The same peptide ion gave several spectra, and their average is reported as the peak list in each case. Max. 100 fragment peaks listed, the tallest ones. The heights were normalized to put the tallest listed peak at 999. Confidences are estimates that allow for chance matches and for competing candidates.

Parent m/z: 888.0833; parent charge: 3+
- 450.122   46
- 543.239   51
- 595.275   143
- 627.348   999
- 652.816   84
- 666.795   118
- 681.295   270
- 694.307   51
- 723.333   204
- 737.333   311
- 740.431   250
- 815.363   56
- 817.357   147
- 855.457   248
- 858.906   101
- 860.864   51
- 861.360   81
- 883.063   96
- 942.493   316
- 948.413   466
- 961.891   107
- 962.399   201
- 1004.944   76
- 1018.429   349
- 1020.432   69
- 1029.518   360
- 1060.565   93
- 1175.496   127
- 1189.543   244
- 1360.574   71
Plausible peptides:
1. IDGYHGAAYPEWLC[Carbamidomethyl]SSDLPNLQR | 0.90
Mods: carbamidomethylation on C14 | Molecular formula: C118H172N32O37S | Calculated mass: 2661.2282 Da | Backbone bonds with an ion: 8 of 22
Assigned peaks: 627.348 [y5] | 948.413 [b9] | 1029.518 [y9] | 1018.429 [b18²⁺] | 942.493 [y8] | 737.333 [b13²⁺] | 740.431 [y6] | 855.457 [y7] | 1189.543 [y10] | 962.399 [b17²⁺+i] | 817.357 [b14²⁺] | 595.275 [y10²⁺] | 961.891 [b17²⁺] | 861.360 [b15²⁺+i] | 1360.574 [b12] | 860.864 [b15²⁺] | 450.122 [internal C[Carbamidomethyl]SSD]

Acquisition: Species: Zea mays. Ions fragmented via CID.